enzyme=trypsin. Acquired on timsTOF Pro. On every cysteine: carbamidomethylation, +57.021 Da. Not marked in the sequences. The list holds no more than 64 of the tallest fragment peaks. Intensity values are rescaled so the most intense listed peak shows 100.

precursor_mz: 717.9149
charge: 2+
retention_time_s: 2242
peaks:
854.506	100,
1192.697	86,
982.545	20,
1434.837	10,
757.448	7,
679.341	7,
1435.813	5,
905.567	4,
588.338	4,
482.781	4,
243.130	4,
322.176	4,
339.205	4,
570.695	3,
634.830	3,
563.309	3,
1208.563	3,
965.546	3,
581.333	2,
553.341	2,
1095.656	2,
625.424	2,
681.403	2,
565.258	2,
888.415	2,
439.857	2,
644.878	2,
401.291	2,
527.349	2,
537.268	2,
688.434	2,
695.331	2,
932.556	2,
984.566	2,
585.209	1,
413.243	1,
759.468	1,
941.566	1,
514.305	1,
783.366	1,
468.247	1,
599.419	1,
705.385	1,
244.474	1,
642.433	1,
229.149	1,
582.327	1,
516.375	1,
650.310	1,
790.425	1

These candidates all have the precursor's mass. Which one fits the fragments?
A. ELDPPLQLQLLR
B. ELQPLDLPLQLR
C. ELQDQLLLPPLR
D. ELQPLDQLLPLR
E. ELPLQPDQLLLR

E

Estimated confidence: 99%
Marked peaks:
854.506,y7
1192.697,y10
1434.837,prec
757.448,y6
679.341,internal PLQPDQ
588.338,y10-NH3^2
482.781,y8-H2O^2
243.130,b2
322.176,b3-H2O
339.205,internal PLQ
563.309,b5-H2O
965.546,y8-NH3
581.333,b5
1095.656,y9
644.878,y11-NH3^2
401.291,y3
642.433,y5